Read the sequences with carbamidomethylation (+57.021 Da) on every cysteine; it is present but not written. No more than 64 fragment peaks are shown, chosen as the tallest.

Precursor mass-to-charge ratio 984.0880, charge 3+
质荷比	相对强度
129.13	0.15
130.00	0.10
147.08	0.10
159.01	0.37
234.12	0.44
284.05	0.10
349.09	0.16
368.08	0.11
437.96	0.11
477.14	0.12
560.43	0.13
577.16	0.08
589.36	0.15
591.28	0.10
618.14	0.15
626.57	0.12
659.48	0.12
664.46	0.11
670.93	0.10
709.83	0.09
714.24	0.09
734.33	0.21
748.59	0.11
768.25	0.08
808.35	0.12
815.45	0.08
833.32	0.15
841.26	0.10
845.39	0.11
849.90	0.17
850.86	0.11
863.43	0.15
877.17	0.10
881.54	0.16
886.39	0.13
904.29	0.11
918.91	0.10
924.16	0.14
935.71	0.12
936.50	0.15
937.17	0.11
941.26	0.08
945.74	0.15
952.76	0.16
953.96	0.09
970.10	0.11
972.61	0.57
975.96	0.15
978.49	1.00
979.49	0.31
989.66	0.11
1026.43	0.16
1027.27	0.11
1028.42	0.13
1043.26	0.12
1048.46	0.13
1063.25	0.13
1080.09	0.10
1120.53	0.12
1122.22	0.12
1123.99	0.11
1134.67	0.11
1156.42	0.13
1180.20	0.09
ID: QQQAHDDAWGDWNNEEYEGSLKDSK
Estimated confidence: 0.90
Formula: C125H176N36O48
Calculated mass: 2949.2438 Da
Precursor mass error: -0.5 ppm
Intensity explained: 24%
Bonds covered: 9 of 24
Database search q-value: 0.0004
Stretches of unproven order: Q1-D6, D7-D11, W12-E16, G19-L21
Peak labels: [(147.08, "y1"), (159.01, "immonium W"), (234.12, "y2"), (349.09, "y3"), (368.08, "b3-17"), (477.14, "y4"), (734.33, "y7"), (845.39, "y8-18"), (849.90, "y14(2+)"), (863.43, "y8"), (1026.43, "y9"), (1027.27, "y9 13C"), (1122.22, "y19(2+)")]

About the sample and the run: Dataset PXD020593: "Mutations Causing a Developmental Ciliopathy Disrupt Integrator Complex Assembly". Organisms in this study: Drosophila melanogaster and Homo sapiens. Conditions of this sample: strain: S2. Enzyme used for proteolysis: trypsin. The instrument used was Orbitrap Fusion. Fragment masses are of low resolution, good to about 0.5 m/z.